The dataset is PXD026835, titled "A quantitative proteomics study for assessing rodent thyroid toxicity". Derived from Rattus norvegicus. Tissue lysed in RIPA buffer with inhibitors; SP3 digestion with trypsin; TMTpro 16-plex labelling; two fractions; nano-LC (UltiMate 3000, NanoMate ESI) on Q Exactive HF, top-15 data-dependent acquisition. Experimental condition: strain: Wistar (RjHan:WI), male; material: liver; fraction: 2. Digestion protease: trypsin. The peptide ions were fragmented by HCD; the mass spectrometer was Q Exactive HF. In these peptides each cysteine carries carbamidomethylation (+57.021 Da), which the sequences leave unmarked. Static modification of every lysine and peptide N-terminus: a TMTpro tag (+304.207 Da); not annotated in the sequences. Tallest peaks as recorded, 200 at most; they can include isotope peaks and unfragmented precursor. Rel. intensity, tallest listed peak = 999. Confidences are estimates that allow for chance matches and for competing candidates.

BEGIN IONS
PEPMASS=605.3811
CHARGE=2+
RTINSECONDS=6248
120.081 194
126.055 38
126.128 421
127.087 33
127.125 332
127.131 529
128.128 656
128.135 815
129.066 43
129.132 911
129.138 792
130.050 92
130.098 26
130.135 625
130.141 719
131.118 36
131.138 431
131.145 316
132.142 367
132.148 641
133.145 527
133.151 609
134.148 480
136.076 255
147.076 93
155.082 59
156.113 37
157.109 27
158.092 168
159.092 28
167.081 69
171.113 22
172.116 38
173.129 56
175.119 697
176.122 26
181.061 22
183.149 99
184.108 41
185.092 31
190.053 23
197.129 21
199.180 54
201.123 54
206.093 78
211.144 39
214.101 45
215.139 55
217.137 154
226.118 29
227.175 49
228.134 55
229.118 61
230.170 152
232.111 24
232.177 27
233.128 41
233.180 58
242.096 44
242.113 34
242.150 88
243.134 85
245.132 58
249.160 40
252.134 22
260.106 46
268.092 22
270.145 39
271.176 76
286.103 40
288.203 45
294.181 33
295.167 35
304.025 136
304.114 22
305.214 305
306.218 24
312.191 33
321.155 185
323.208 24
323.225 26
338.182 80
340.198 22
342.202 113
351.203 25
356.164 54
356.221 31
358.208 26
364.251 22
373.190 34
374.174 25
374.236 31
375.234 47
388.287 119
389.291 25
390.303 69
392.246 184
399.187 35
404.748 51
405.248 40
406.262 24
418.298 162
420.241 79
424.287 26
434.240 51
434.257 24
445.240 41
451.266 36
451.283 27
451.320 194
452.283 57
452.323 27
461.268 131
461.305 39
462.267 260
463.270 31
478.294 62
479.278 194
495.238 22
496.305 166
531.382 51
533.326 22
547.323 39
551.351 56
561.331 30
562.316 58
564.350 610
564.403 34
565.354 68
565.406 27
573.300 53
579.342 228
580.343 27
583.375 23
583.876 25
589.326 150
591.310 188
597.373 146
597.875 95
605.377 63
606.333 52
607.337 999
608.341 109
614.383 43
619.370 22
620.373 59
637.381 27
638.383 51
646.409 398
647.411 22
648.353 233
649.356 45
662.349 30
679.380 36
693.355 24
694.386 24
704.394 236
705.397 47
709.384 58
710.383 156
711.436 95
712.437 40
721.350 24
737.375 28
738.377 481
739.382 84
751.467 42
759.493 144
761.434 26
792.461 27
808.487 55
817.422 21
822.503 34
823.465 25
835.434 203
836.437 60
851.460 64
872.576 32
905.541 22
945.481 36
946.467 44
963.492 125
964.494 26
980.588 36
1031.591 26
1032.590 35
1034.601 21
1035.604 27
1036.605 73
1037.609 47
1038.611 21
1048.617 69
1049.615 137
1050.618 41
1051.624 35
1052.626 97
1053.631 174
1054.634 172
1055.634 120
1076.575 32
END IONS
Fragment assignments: 175.119 (y1); 338.182 (y2); 451.266 (y3); 564.350 (y4); 679.380 (y5); 792.461 (y6); 418.298 (b1); 531.382 (b2); 646.409 (b3); 759.493 (b4); 872.576 (b5); 157.109 (y1-H2O); 158.092 (y1-NH3); 321.155 (y2-NH3); 434.240 (y3-NH3); 547.323 (y4-NH3); 662.349 (y5-NH3); 390.303 (a1); 605.377 (precursor++); 342.202 (internal LDL); 136.076 (imm Y); 305.214 (cleaved tag); 126.128 (reporter ion); 127.125 (reporter ion); 127.131 (reporter ion); 128.128 (reporter ion); 128.135 (reporter ion); 129.132 (reporter ion); 129.138 (reporter ion); 130.135 (reporter ion); 130.141 (reporter ion); 131.138 (reporter ion); 131.145 (reporter ion); 132.142 (reporter ion); 132.148 (reporter ion); 133.145 (reporter ion); 133.151 (reporter ion); 134.148 (reporter ion); 176.122 (y1 M+1); 306.218 (cleaved tag M+1); 565.354 (y4 M+1); 647.411 (b3 M+1)
Candidate sequences: {"LLDLLYR": "99%"}
Modifications: only the fixed ones
Elemental formula: C51[13C]7H97N11[15N]2O14
Calculated mass: 1208.7453 Da
Error: +1.9 ppm
Matched intensity: 53%
From protein: Cytochrome P450 2B3 (Cyp2b3, P13107)
Protein's organism: Rattus norvegicus
Stretches of unproven order: none
Apparently also in the isolation window: SSQMLQMLESSLR (3+, m/z 605.32): 288.203 (y2); 375.234 (y3); 462.267 (y4); 479.278 (b2); 591.310 (y5); 607.337 (b3); 704.394 (y6); 738.377 (b4); 835.434 (y7); 851.460 (b5); 963.492 (y8); 1076.575 (y9)